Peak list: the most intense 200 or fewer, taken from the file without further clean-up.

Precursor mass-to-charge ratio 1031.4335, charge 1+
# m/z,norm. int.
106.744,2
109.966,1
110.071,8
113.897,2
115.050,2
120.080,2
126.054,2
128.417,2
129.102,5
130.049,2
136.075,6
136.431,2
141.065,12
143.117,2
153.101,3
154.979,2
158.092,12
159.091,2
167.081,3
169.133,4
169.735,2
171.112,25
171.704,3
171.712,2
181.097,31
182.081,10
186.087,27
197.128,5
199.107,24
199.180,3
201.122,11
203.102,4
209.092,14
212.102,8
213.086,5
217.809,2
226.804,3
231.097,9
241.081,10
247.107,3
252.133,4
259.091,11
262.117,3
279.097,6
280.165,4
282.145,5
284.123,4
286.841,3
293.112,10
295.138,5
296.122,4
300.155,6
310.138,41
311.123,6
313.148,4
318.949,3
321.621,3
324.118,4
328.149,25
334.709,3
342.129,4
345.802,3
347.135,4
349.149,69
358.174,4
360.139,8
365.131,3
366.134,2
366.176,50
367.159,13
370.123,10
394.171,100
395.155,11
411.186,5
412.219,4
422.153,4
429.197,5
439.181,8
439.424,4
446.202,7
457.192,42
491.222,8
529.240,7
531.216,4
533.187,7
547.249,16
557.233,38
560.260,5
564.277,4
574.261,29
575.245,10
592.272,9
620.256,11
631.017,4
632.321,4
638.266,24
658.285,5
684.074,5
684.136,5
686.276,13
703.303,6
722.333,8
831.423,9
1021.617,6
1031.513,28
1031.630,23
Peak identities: {"182.081": "y1 +Y", "311.123": "y2 +E", "638.266": "y5 +PTE", "209.092": "b2 +(-17.03)-QP", "394.171": "b4 +AN", "491.222": "b5 +P", "592.272": "b6 +T", "293.112": "y2-H2O", "422.153": "y3-H2O", "620.256": "y5-H2O", "574.261": "b6-H2O", "575.245": "b6-NH3", "703.303": "b7-H2O", "181.097": "a2", "252.133": "a3", "366.176": "a4", "564.277": "a6", "295.138": "int(NPT-H2O)", "310.138": "int(PTE-H2O)", "313.148": "int(NPT)", "328.149": "int(PTE)", "342.129": "int(TEE-H2O)", "360.139": "int(TEE)", "457.192": "int(PTEE)", "136.075": "imm. Y"}
Peptide call: (-17.03)-QPANPTEEY
Match confidence: 0.99
Mods: cyclisation to pyroglutamate on the N-terminus | Elemental formula: C45H62N10O18 | Precursor error: +1.8 ppm | Share of listed intensity explained: 43% | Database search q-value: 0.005 | Protein match: Mediator of RNA polymerase II transcription subunit 21 (MED21, Q13503) | Location: 46-54

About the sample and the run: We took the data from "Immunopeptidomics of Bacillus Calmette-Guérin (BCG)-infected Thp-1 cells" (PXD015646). The study looks for mycobacterial peptides presented by HLA molecules on THP-1 macrophages infected with BCG, to find new tuberculosis vaccine antigens. HLA class I (W6/32) peptides were eluted from infected cells under several conditions (live or heat-killed BCG, with or without IFN-gamma plus anti-IL10, harvested at 1 or 7 days). Each sample was split into two HPLC fraction pools. No protease step here; the peptides were measured undigested. Recorded on Orbitrap Fusion Lumos.